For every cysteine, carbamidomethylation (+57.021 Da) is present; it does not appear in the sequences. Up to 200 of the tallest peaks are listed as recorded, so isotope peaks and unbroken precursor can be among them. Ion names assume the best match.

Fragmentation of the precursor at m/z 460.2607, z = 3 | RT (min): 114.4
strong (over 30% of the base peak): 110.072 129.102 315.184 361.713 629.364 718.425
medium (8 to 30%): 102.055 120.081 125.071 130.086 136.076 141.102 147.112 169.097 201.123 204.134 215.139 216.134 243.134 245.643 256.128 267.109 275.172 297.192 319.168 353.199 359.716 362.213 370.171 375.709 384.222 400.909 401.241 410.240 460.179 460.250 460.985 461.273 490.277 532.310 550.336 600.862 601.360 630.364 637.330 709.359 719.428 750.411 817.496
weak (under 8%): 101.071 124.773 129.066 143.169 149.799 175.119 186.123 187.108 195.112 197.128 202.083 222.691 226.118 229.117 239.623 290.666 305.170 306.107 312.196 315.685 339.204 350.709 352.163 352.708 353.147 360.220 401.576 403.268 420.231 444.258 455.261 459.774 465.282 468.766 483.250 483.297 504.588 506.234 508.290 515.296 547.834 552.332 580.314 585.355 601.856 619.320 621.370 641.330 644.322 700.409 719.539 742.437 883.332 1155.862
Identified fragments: y1 147.11; y5 532.31; y6 629.36; y6^2 315.18; y7 742.44; y11^2 621.37; b2 267.11; b4 508.29; b5 637.33; b5^2 319.17; b6 750.41; b6^2 375.71; y1-H2O 129.10; y1-NH3 130.09; y10-H2O^2 547.83; b4-H2O 490.28; b4-H2O^2 245.64; b5-H2O 619.32; int(PAS) 256.13; int(PASN) 370.17; imm(E) 102.06; imm(H) 110.07; y6^2 13C 315.69; y6 13C 630.36
ID: HEKLELPASNIK
Reliability: 0.99
Next best: none in contention
Molecular formula: C61H103N17O19; Calculated mass: 1377.7616 Da; Cleavages seen: 7 of 11; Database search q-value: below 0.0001; From protein: Small ribosomal subunit protein uS8 (rpsH, P66629); Residues: 22-33; Measured neutral mass: 1377.760 Da

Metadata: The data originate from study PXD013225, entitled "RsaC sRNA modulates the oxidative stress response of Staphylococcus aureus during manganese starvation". The material is from Staphylococcus aureus. The study examines how the atypical small RNA RsaC of Staphylococcus aureus controls the oxidative stress response, manganese import and nutritional immunity. Label-free proteomics compared cytoplasmic proteins of tested strains grown for 6 h in BHI or in manganese-depleted (chelex-treated) BHI with or without added MnCl2. Sample details: material: cytoplasmic proteins; method: label-free nanoLC-MS/MS. Enzyme: trypsin.